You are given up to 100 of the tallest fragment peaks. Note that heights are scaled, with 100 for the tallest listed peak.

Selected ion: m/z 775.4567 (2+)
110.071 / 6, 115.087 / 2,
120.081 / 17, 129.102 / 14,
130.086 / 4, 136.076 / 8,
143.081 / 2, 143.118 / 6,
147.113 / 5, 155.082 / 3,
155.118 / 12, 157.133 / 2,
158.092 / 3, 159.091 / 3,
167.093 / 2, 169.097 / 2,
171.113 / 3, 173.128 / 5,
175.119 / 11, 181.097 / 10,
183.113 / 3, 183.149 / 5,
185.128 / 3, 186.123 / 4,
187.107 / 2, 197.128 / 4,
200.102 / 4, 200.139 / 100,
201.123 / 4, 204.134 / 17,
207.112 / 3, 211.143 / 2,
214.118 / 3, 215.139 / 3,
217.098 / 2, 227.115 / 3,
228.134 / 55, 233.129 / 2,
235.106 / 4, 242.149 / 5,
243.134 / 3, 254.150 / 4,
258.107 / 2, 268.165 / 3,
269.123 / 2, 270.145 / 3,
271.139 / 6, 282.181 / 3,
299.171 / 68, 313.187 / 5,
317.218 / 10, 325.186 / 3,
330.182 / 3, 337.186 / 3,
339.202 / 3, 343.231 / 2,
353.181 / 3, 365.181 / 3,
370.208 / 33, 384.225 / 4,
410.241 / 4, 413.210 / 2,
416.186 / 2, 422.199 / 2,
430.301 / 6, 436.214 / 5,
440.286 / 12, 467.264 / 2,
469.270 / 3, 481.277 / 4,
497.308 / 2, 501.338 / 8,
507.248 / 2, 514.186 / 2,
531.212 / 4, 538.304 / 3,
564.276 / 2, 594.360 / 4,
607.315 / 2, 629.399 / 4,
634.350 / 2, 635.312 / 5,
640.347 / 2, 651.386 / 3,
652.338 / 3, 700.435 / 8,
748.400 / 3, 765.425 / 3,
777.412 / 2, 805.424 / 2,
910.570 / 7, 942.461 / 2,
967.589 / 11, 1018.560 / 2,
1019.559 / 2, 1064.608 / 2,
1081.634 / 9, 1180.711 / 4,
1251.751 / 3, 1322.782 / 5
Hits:
#1 (+57.02)-AVAAVNGPIAQALIGK, fair, 75%
#2 other, speculative, 25%
Precursor neutral mass: 1548.899 Da
Matched peaks: y1 147.113, y2 204.134, y3 317.218, y4 430.301, y5 501.338, y6 629.399, y7 700.435, y9 910.570, y10 967.589, y11 1081.634, y12 1180.711, y13 1251.751, y14 1322.782, b2 228.134, b3 299.171, b4 370.208, y1-H2O 129.102, y1-NH3 130.086, y2-H2O 186.123, y2-NH3 187.107, y11-NH3 1064.608, a2 200.139, int. AA-CO 115.087, int. AA 143.081, int. VA-CO 143.118, int. GP 155.082, int. IA-CO 157.133, int. VA 171.113, int. PI-CO 183.149, int. IA 185.128, int. AQ 200.102, int. PI 211.143, int. VN 214.118, int. VAA 242.149, int. GPI 268.165, int. NGP 269.123, int. VNG 271.139, int. PIA 282.181, int. IAQ 313.187, int. GPIA 339.202, int. IAQA 384.225, int. PIAQ 410.241, int. PIAQA 481.277, int. PIAQAL 594.360

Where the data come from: The sample was sourced from Escherichia coli. Peptides were produced with trypsin as the protease. The spectra come from Q Exactive, and fragmentation was by HCD.